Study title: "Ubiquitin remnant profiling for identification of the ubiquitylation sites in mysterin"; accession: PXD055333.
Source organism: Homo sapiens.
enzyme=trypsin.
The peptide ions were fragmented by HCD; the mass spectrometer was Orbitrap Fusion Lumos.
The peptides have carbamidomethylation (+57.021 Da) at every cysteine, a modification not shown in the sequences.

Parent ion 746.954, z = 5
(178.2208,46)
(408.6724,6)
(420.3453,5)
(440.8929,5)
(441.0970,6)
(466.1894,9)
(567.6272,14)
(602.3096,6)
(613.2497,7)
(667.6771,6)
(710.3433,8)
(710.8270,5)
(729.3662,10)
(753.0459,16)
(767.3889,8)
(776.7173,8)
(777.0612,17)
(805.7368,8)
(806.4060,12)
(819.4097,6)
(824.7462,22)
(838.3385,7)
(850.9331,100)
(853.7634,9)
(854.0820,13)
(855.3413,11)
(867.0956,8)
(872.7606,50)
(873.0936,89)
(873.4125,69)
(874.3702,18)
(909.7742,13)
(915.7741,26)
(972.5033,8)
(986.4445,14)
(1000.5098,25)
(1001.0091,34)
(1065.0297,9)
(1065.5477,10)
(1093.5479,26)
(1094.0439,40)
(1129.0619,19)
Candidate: EPTSSEQGGLEGSGSAAGEGK(gg)PALSEEERQEQTKR (confidence 90%)
PTMs: a diglycine remnant of ubiquitin on K21
Formula: C149H244N48O64
Intensity explained: 67%
Observed mass: 3729.734 Da
Order taken from the database: E1-L10, G20-K21, P22-L24, S25-E26, E27-R35
Fragment ions: 567.6272 y14+++; 602.3096 y9++; 613.2497 b6-H2O; 710.3433 y11++; 729.3662 y18+++; 753.0459 y19+++; 776.7173 y20+++; 805.7368 y21+++; 824.7462 y22+++; 850.9331 y14++; 853.7634 y23+++; 855.3413 b9-H2O; 872.7606 y24+++; 873.0936 y24+++ isotope; 915.7741 y25+++; 986.4445 b10; 1000.5098 y16++; 1001.0091 y16++ isotope; 1065.0297 y17++; 1093.5479 y18++; 1094.0439 y18++ isotope; 1129.0619 y19++